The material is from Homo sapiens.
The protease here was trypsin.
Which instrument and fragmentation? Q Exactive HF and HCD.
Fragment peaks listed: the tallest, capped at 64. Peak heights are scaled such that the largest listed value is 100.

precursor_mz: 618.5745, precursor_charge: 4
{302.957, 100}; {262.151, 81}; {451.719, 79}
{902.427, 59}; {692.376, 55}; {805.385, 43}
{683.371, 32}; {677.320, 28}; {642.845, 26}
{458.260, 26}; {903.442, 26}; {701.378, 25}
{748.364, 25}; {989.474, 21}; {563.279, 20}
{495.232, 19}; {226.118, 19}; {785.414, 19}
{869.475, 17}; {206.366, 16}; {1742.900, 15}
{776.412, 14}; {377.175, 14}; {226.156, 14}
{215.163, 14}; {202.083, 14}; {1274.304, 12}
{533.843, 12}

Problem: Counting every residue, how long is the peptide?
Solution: Length: 24 residues.

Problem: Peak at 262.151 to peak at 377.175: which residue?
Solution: Difference 115.024, in line with aspartate (D) (residue mass 115.027).

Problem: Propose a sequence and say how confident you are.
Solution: TEKVKDPKTAADVVSPGANSVDSR
Conf.: secure
Other possibilities: none

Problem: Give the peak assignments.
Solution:
* 202.083 = int NS
* 226.118 = int PGA
* 226.156 = int PK
* 262.151 = y2
* 377.175 = y3
* 451.719 = y9++
* 458.260 = b4
* 495.232 = y10++
* 563.279 = y5
* 642.845 = b12++
* 677.320 = y6
* 683.371 = b6-H2O
* 692.376 = b13++
* 701.378 = b6
* 748.364 = y7
* 776.412 = b15-H2O++
* 785.414 = b15++
* 805.385 = y8
* 902.427 = y9
* 989.474 = y10